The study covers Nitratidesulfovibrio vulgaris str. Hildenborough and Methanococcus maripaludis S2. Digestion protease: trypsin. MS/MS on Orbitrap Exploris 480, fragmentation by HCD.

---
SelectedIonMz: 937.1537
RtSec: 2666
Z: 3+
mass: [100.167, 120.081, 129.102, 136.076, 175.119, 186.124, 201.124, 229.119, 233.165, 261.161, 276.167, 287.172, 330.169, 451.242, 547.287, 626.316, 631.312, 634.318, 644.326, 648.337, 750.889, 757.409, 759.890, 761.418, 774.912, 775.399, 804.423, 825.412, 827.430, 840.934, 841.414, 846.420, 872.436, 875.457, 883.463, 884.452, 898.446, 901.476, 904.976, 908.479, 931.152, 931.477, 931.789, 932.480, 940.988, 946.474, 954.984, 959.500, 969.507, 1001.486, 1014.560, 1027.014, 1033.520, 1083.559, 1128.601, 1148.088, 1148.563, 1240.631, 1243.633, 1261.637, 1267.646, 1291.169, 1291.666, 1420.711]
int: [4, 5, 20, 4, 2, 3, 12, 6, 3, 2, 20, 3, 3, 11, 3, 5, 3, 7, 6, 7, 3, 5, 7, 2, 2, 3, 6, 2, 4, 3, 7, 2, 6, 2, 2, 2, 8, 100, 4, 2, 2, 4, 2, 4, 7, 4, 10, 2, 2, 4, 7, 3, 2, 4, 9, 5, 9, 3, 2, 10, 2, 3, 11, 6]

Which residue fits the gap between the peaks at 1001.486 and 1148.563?
Difference 147.077, in line with phenylalanine (F) (residue mass 147.068).

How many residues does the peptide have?
25 residues.

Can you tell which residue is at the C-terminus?
R, that is, arginine.

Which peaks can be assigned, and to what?
imm. F (120.081), imm. Y (136.076), y1 (175.119), internal-GK (186.124), a2 (201.124), b2 (229.119), internal-FL-28 (233.165), internal-FL (261.161), y2 (276.167), internal-TGK (287.172), b3 (330.169), y9^2+ (451.242), y5 (547.287), b6-18 (626.316), b11^2+ (631.312), y6 (634.318), b6 (644.326), b13-18^2+ (750.889), b7 (757.409), b13^2+ (759.890), y14^2+ (774.912), y8 (804.423), y22^3+ (827.430), b14^2+ (841.414), b8 (872.436), y9-18 (883.463), y9-17 (884.452), b15^2+ (898.446), y9 (901.476), y16^2+ (904.976), parent-18^3+ (931.152), parent-17^3+ (931.477), b16-17^2+ (946.474), b16^2+ (954.984), y17^2+ (969.507), b9 (1001.486), y10 (1014.560), y18^2+ (1027.014), y19^2+ (1083.559), y11 (1128.601), y20^2+ (1148.088), b10 (1148.563), y22^2+ (1240.631), b11-18 (1243.633), b11 (1261.637), b23^2+ (1267.646), y23^2+ (1291.169), y12 (1291.666), y13 (1420.711)

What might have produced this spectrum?
DITGKELDEFLKEYNIPGISGVDTR (high)